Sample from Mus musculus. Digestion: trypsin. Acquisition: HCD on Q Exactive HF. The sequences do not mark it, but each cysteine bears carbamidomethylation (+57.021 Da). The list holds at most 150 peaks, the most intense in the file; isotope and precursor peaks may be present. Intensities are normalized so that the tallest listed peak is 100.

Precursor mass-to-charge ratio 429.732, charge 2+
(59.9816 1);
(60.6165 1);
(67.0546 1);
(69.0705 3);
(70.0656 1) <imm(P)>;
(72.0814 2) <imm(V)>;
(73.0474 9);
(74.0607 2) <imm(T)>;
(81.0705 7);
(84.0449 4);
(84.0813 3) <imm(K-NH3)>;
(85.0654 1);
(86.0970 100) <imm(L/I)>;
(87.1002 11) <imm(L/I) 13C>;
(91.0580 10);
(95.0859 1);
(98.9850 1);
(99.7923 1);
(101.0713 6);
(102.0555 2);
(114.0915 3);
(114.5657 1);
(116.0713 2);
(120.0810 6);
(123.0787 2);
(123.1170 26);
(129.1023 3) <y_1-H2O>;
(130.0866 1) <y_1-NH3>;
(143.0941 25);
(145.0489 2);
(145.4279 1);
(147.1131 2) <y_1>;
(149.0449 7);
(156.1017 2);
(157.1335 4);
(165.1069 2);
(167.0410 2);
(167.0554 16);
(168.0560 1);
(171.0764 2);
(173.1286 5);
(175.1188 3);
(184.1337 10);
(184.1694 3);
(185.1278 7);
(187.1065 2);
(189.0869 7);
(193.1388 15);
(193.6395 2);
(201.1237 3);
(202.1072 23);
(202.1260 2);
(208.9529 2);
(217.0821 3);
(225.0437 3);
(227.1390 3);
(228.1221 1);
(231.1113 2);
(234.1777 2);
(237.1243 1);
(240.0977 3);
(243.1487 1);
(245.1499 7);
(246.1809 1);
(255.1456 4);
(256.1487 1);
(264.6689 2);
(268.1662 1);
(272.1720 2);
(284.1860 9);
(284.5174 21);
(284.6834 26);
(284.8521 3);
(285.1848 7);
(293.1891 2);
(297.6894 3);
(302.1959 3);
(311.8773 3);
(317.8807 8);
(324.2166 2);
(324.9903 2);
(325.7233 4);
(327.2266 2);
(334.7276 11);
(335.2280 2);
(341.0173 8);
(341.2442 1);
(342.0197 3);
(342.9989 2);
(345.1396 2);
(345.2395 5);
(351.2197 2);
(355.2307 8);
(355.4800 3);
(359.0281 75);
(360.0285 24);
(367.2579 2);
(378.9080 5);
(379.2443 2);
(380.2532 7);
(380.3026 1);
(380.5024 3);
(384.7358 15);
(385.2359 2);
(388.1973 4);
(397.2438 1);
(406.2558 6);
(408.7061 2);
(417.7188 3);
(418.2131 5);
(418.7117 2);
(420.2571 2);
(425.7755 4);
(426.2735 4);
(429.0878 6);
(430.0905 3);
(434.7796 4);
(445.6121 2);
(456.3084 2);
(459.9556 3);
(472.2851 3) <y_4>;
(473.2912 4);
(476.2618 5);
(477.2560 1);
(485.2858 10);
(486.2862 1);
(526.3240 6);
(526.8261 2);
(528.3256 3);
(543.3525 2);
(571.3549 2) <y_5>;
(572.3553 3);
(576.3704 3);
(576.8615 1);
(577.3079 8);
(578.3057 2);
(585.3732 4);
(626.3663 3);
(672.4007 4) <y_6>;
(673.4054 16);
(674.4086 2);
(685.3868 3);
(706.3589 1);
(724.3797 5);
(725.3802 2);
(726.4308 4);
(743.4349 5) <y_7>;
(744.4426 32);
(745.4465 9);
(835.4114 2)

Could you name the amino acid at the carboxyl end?
K, that is, lysine.

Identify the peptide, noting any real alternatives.
1) DATVPDLK 0.90